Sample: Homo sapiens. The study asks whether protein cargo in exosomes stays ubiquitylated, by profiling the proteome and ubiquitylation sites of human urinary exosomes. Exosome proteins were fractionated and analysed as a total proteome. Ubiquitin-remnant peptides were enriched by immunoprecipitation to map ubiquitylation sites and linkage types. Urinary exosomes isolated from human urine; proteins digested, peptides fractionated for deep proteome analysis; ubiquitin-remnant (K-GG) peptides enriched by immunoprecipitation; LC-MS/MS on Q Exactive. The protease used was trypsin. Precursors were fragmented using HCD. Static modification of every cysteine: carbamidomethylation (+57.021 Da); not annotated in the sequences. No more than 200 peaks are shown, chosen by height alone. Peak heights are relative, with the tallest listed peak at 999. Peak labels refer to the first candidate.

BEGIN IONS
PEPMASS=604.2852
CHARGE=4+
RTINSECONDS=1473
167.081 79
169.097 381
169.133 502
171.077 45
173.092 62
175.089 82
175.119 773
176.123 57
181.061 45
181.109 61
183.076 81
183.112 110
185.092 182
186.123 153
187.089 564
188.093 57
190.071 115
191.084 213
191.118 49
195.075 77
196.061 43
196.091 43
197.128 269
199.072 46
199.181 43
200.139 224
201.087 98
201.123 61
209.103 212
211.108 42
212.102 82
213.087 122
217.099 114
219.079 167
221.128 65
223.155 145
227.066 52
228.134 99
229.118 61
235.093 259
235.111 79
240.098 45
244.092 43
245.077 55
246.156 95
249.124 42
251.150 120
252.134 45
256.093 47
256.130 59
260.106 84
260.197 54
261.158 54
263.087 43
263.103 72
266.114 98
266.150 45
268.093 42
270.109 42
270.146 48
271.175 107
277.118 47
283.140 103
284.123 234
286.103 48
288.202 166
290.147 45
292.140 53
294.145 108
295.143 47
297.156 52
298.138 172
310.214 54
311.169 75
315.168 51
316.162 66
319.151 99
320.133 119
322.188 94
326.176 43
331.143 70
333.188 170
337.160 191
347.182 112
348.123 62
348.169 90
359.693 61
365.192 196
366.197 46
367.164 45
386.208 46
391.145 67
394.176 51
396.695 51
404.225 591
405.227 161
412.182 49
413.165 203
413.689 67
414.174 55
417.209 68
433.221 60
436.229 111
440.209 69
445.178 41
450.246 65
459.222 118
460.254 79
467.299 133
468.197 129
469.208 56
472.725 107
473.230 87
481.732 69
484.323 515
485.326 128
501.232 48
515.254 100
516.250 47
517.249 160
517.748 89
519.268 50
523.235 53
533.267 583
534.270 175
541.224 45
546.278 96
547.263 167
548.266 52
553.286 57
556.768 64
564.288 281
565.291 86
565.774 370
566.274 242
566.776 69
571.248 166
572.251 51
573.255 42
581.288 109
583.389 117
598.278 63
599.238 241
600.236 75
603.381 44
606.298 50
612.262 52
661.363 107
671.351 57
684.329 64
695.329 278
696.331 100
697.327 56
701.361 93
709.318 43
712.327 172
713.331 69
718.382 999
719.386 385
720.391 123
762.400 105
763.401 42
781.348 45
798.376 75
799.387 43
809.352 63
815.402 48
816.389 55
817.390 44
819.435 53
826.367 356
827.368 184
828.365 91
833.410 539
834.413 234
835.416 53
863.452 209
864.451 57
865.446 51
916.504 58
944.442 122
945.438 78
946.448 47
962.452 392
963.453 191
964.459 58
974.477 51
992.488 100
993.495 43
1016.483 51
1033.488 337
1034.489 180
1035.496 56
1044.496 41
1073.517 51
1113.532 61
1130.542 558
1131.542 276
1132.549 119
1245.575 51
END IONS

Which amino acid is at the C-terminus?
R = arginine.

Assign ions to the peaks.
  175.12 y1
  246.16 y2
  333.19 y3
  404.23 y4
  533.27 y5
  661.36 y6
  221.13 y6 3+
  718.38 y7
  359.69 y7 2+
  833.41 y8
  417.21 y8 2+
  962.45 y9
  481.73 y9 2+
  1033.49 y10
  517.25 y10 2+
  1130.54 y11
  565.77 y11 2+
  1245.58 y12
  263.09 b2
  391.15 b3
  599.24 b5
  712.33 b6
  826.37 b7
  413.69 b7 2+
  316.16 y3-NH3
  515.25 y5-H2O
  701.36 y7-NH3
  815.40 y8-H2O
  816.39 y8-NH3
  944.44 y9-H2O
  472.73 y9-H2O 2+
  556.77 y11-H2O 2+
  245.08 b2-H2O
  235.09 a2
  571.25 a5
  684.33 a6
  798.38 a7
  169.10 PA internal
  169.13 PV-CO internal
  173.09 AE-CO internal
  181.11 AH-CO internal
  183.08 AE-H2O internal
  185.09 DP-CO internal
  186.12 GK internal
  197.13 PV internal
  200.14 IN-CO internal
  201.09 AE internal
  209.10 AH internal
  212.10 NP internal
  213.09 DP internal
  223.16 HI-CO internal
  228.13 IN internal
  251.15 HI internal
  260.11 MQ internal
  263.10 FD internal
  284.12 DPA internal
  297.16 GKE-H2O internal
  298.14 PAE internal
  311.17 NPV internal
  315.17 GKE internal
  322.19 AHI internal
  331.14 MQA internal
  337.16 QAH internal
  365.19 HIN internal
  413.17 DPAE internal
  436.23 AHIN internal
  450.25 QAHI internal
  459.22 PVFD internal
  176.12 y1 isotope
  366.20 HIN internal isotope
  405.23 y4 isotope
  473.23 y9-H2O 2+ isotope
  517.75 y10 2+ isotope
  534.27 y5 isotope
  566.27 y11 2+ isotope
  566.78 y11 2+ 2nd isotope
  572.25 a5 isotope
  600.24 b5 isotope
  713.33 b6 isotope
  719.39 y7 isotope
  720.39 y7 2nd isotope
  817.39 y8-NH3 isotope
  827.37 b7 isotope
  828.37 b7 2nd isotope
  834.41 y8 isotope
  835.42 y8 2nd isotope
  945.44 y9-H2O isotope
  946.45 y9-H2O 2nd isotope
  963.45 y9 isotope
  964.46 y9 2nd isotope
  1034.49 y10 isotope
  1035.50 y10 2nd isotope
  1131.54 y11 isotope
  1132.55 y11 2nd isotope

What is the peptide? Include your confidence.
MMQAHINPVFDPAEDGKEASAR, 99%

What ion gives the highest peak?
The peak at m/z 718.382 belongs to y7, i.e. the last 7 residues (GKEASAR), charge 1+.

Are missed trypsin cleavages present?
1 missed, following K17.

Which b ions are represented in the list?
b2, b3, b5, b6 and b7.

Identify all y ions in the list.
y1, y2, y3, y4, y5, y6, y7, y8, y9, y10, y11 and y12.